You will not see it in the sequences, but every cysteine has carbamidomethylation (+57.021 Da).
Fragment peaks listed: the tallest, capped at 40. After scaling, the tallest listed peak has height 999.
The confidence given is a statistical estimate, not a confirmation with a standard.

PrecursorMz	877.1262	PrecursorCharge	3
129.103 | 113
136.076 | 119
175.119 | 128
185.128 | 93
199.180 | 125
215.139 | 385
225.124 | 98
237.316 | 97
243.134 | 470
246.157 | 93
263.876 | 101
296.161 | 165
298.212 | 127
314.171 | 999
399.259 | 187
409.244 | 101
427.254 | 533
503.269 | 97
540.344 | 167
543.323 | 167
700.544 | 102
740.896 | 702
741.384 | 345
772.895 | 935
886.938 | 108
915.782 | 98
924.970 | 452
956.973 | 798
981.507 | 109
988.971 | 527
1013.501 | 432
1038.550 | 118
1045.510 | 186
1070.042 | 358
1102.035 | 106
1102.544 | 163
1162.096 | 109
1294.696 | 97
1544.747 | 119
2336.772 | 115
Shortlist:
1. ELAILLGM(ox)LDPAEKDEKGM(ox)PVTAR, highly likely, 90%
Formula: C113H193N29O38S2
Calculated monoisotopic mass: 2628.3503 Da
Precursor error: +2.5 ppm
Share of listed intensity explained: 62%
Cleavages seen: 10 of 23
Protein: Peroxiredoxin-6 (PRDX6, P30041)
Protein positions: 109-132
Precursor neutral mass: 2628.357 Da
Order taken from the database: E1-L2, G7-M8, L9-D10, P11-M19, P20-T22
Fragment annotation:
  175.119 y1+
  246.157 y2+
  543.323 y5+
  1544.747 y14+
  772.895 y14++
  886.938 y16++
  988.971 y18++
  1045.510 y19++
  243.134 b2+
  314.171 b3+
  427.254 b4+
  540.344 b5+
  956.973 y18-CH4SO++
  225.124 b2-H2O+
  296.161 b3-H2O+
  409.244 b4-H2O+
  215.139 a2+
  399.259 a4+
  185.128 int(LA)
  298.212 int(LAI)

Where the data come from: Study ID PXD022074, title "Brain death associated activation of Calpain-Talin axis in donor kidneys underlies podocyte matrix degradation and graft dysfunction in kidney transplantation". The sample was sourced from Homo sapiens. Conditions of this sample: run type: fraction series; material: kidney cortex biopsy, pooled; fraction: gel slice 19. Cleaved with trypsin. The instrument in this experiment was Q Exactive HF.